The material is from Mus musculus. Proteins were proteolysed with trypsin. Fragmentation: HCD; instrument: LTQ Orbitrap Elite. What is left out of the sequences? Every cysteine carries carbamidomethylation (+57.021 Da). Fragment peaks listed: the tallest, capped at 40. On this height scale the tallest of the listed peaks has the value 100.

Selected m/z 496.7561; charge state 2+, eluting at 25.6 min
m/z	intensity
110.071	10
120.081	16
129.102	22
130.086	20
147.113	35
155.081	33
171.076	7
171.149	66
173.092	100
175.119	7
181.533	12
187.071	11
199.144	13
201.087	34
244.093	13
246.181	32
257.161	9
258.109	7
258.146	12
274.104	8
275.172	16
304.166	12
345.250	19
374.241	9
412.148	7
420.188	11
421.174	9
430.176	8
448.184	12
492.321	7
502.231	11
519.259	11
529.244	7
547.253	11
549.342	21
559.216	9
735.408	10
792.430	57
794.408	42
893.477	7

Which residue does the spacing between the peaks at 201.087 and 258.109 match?
The residue mass of glycine (G) is 57.021, which matches the gap of 57.022.

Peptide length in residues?
Number of residues: 10.

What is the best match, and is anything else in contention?
  AEGGEGFVVK: 99%

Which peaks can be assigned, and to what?
120.081: imm F, 129.102: y1-H2O, 130.086: y1-NH3, 147.113: y1, 171.149: VV-CO internal, 173.092: a2, 187.071: EG internal, 199.144: VV internal, 201.087: b2, 244.093: EGG internal, 246.181: y2, 258.109: b3, 275.172: y5^2+, 304.166: GFV internal, 345.250: y3, 492.321: y4, 549.342: y5, 735.408: y7, 792.430: y8